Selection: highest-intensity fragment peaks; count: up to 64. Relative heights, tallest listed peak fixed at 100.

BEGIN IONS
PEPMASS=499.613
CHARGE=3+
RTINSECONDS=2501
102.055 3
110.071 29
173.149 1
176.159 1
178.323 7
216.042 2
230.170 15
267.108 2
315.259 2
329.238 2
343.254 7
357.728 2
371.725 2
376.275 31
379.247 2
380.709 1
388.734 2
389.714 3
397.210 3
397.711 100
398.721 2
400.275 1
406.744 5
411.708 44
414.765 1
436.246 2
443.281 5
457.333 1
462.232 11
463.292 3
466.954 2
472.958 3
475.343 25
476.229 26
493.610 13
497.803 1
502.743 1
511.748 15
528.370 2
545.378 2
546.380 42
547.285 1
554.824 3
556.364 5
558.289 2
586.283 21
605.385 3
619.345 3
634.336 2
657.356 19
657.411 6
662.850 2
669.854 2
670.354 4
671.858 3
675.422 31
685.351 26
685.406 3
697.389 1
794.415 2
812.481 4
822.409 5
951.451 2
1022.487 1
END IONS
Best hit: (tmt)-LY(ph)VHEAVK(tmt) (very strong)
Theoretical neutral mass: 1495.8206 Da | Share of listed intensity explained: 67% | Bonds covered: 7 of 7 | Taxon: Mus musculus | Order not shown by the fragments: none
Interpreted peaks: imm E (102.06), imm H (110.07), imm Y(ph) (216.04), tag ion (230.17), internal HE (267.11), a1 (315.26), b1 (343.25), y1 (376.28), y5^2+ (406.74), b4^2+ (411.71), y2-H2O (457.33), precursor-H3PO4^3+ (466.95), y2 (475.34), b5^2+ (476.23), precursor-H2O^3+ (493.61), b6-H2O^2+ (502.74), b6^2+ (511.75), y3-H2O (528.37), y3 (546.38), a2 (558.29), b2 (586.28), a3 (657.36), y4-H2O (657.41), y4 (675.42), b3 (685.35), a4 (794.42), y5 (812.48), b4 (822.41), b5 (951.45), b6 (1022.49)

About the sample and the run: Biological source: Mus musculus. Experimental condition: strain: C57BL/6J; material: quadriceps muscle; extract: TiO2 phosphopeptide enrichment (acetyl-lysine flow-through); sex: female; mixed groups: young, aged, aged + Corylin, pooled reference. Cleaved with trypsin. MS instrument: Orbitrap Fusion Lumos.